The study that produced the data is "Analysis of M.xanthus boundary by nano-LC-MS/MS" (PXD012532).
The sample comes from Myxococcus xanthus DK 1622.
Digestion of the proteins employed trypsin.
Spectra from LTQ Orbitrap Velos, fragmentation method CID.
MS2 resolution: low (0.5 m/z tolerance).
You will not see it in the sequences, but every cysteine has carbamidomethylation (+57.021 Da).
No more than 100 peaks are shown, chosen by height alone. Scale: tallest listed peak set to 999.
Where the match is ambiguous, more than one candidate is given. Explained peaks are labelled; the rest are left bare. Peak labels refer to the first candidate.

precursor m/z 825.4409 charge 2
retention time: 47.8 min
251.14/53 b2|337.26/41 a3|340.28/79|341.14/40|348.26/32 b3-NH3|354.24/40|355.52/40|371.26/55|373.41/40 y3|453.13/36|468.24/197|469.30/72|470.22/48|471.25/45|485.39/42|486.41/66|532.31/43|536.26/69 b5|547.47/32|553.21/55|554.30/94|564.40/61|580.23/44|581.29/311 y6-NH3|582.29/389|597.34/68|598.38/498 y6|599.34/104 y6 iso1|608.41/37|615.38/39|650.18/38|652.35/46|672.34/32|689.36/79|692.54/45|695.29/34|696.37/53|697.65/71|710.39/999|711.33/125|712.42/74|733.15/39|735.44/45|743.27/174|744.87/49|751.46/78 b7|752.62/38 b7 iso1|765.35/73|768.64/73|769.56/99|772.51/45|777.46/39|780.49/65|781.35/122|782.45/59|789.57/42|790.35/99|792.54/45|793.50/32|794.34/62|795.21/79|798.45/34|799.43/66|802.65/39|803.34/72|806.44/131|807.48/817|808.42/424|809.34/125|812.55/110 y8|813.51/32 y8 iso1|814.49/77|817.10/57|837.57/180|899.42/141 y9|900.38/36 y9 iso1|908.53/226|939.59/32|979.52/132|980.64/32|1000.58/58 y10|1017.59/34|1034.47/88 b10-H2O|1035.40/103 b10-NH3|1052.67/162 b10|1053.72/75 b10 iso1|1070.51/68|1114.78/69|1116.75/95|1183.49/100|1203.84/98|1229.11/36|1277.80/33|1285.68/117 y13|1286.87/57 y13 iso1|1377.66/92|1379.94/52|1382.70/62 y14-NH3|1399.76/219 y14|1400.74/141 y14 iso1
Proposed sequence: LHNGNNTSTLPGAVVR, probability 99%
Modified residues: none | Error: +1.7 ppm | Backbone bonds with an ion: 8 of 15 | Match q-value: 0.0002 | Protein match: Matrix-associated zinc metalloprotease FibA (fibA, Q1CZD2) | Location: 242-257 | Observed mass: 1648.867 Da | Order not shown by the fragments: L1-H2, G4-N5, T9-L10, P11-A13, V14-R16